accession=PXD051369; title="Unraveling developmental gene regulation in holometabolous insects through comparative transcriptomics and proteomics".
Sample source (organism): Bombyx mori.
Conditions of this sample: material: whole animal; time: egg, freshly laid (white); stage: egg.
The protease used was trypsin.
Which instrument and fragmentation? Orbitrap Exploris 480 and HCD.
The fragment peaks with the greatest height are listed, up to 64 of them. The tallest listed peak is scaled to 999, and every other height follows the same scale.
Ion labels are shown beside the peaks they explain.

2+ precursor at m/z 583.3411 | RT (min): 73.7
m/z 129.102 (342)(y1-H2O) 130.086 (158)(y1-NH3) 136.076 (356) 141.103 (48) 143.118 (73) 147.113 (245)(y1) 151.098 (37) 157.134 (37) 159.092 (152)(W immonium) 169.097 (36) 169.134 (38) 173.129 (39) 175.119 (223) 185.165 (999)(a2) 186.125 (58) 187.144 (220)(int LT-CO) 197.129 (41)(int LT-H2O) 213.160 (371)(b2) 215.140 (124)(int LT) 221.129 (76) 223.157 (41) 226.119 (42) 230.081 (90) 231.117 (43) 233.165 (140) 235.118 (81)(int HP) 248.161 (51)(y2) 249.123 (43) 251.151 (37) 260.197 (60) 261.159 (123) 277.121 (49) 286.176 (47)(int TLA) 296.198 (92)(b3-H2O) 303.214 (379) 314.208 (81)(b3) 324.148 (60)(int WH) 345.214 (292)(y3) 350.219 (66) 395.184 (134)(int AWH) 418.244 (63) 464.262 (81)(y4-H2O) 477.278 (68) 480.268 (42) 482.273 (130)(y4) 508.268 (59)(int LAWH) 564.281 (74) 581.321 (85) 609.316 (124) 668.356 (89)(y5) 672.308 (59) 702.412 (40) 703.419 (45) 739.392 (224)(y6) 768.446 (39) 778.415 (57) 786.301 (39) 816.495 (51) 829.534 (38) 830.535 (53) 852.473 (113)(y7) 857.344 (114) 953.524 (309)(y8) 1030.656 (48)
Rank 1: VLTLAWHPTK (0.99)
Explained intensity: 59%; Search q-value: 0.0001; Source protein: Gem-associated protein 5 (A0A8R2DLY2); Position in protein: 572-581; Protein's organism: Bombyx mori; Observed mass: 1164.668 Da; Order not fixed by the main ion series: V1-L2